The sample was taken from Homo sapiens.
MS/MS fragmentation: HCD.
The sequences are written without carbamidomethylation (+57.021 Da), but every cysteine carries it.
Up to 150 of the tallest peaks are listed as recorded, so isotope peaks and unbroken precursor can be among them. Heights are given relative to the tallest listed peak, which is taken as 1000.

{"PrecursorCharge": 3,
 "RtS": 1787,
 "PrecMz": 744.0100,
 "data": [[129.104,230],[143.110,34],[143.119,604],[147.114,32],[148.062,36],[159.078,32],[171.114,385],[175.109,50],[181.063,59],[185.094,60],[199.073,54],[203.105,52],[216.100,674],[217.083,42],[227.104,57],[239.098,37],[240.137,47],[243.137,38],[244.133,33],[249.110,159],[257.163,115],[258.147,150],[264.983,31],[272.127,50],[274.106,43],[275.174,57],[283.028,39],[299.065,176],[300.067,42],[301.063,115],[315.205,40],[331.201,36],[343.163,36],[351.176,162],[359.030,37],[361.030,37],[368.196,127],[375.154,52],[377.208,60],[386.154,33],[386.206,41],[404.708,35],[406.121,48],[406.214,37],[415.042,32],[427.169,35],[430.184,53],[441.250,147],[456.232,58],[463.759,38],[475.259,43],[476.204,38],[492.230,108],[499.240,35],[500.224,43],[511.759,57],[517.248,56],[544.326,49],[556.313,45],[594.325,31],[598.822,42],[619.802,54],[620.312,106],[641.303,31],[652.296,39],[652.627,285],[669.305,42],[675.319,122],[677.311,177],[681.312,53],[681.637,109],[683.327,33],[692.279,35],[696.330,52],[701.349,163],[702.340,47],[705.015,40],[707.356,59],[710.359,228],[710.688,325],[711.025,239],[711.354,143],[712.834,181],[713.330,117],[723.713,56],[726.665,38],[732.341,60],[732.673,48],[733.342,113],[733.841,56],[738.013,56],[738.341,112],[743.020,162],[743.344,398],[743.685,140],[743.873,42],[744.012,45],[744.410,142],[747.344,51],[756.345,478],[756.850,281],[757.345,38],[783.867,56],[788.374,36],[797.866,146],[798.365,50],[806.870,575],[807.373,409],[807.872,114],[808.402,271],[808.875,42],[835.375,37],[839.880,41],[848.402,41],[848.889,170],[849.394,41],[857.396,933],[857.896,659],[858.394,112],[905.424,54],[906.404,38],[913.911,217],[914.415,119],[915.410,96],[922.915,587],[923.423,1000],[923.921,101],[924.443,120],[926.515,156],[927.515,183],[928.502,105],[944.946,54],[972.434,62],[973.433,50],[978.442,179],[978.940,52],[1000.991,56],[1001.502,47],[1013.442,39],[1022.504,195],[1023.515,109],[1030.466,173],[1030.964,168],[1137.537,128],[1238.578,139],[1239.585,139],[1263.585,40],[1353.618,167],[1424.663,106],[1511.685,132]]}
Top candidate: GLSQMTTSADTDVDTSKDKTE
Conf.: high, 99%
Modified residues: none
Elemental formula: C88H148N24O41S
Intensity explained: 64%
Cleavages seen: 17 of 20
From protein: Beta-adducin (ADD2, P35612)
Location: 665-685
Observed mass: 2229.008 Da
Fragment ions:
a_2 143.119
y_1 148.062
internal-SA 159.078
b_2 171.114
internal-TT-28 175.109
internal-TT-18 185.094
internal-DT-18 199.073
internal-TT 203.105
internal-SQ 216.100
internal-DT 217.083
b_3-18 240.137
internal-KD 244.133
y_2 249.110
b_3 258.147
internal-SAD 274.106
b_4-18 368.196
internal-TSAD 375.154
y_3 377.208
b_4 386.206
y_7^2+ 404.708
y_4 492.230
b_5-18 499.240
b_5-17 500.224
y_9^2+ 511.759
b_5 517.248
y_11^2+ 619.802
y_12^2+ 677.311
y_6 707.356
y_13^2+ 712.834
y_13^2+ isotope 713.330
precursor-18^3+ 738.013
precursor-17^3+ 738.341
precursor^3+ 744.012
y_14-18^2+ 747.344
y_14^2+ 756.345
y_14^2+ isotope 756.850
y_14^2+ 2nd isotope 757.345
b_8-18 788.374
y_15-18^2+ 797.866
y_15-18^2+ isotope 798.365
y_15^2+ 806.870
y_15^2+ isotope 807.373
y_15^2+ 2nd isotope 807.872
y_7 808.402
y_16-18^2+ 848.402
y_16-17^2+ 848.889
y_16-17^2+ isotope 849.394
y_16^2+ 857.396
y_16^2+ isotope 857.896
y_16^2+ 2nd isotope 858.394
y_8-18 905.424
y_8-17 906.404
y_17-18^2+ 913.911
y_17-18^2+ isotope 914.415
y_17^2+ 922.915
y_17^2+ isotope 923.423
y_17^2+ 2nd isotope 923.921
y_18-17^2+ 978.442
y_18-17^2+ isotope 978.940
y_9 1022.504
y_9 isotope 1023.515
y_19^2+ 1030.466
y_19^2+ isotope 1030.964
y_10 1137.537
y_11 1238.578
y_11 isotope 1239.585
y_12 1353.618
y_13 1424.663
y_14 1511.685